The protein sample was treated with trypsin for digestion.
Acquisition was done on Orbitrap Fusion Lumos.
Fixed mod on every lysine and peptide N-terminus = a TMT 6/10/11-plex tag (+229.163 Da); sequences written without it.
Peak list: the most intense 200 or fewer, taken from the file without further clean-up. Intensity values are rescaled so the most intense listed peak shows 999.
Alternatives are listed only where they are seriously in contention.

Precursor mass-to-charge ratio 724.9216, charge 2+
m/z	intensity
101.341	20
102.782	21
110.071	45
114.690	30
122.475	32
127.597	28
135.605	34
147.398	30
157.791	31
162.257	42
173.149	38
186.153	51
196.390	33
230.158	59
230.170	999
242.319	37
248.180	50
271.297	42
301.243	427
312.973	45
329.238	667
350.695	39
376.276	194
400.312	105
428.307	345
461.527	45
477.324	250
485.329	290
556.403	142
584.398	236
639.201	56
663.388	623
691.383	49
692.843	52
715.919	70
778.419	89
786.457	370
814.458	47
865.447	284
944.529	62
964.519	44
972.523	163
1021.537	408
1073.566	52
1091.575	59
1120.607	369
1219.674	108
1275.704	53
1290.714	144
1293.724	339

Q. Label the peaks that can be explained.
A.
376.276,y1
477.324,y2
663.388,y4
778.419,y5
865.447,y6
964.519,y7
1021.537,y8
1120.607,y9
329.238,b1
428.307,b2
485.329,b3
584.398,b4
786.457,b6
972.523,b8
1073.566,b9
301.243,a1
400.312,a2
556.403,a4
944.529,a8
715.919,precursor-H2O^2+
230.170,intact tag

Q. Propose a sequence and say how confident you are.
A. VVGVSDGETK
Estimated probability: 99%

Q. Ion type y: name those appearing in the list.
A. y1, y2, y4, y5, y6, y7, y8 and y9.